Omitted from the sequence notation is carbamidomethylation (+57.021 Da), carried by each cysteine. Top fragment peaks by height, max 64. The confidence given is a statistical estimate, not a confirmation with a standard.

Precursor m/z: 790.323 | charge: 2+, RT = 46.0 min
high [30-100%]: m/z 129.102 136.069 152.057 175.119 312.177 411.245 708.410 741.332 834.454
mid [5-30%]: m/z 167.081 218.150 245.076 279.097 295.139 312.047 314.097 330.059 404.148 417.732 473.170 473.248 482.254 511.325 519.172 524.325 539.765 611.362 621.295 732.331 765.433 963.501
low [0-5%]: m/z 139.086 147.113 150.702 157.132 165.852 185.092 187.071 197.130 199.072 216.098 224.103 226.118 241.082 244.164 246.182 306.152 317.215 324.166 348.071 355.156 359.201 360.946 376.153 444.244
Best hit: (-17.03)-QEYDES(+79.97)GPSIVHR
Reliability: 0.99
Next best: none found
Share of listed intensity explained: 57%
Residues the ladder does not order: Q1-E2, E5-S6
Fragment assignments: 411.25 [y3]; 175.12 [y1]; 312.18 [y2]; 741.33 [p-H3PO4 2+]; 708.41 [y6]; 834.45 [y8-H3PO4]; 279.10 [internal-YD]; 765.43 [y7]; 963.50 [y9-H3PO4]; 417.73 [y8-H3PO4 2+]; 539.77 [y10-H3PO4 2+]; 167.08 [internal-PS-H2O]; 621.30 [y11-H3PO4 2+]; 611.36 [y5]; 524.33 [y4]; 482.25 [y9-H3PO4 2+]; 404.15 [b3]; 245.08 [internal-DE]; 519.17 [b4]; 185.09 [internal-PS]; 376.15 [a3]; 241.08 [b2]

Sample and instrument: Sample origin: Homo sapiens. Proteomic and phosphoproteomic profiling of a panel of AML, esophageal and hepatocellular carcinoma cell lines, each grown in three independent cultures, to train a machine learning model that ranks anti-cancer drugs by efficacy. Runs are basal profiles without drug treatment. Protein digestion was performed with trypsin. Note that the instrument was Q Exactive Plus.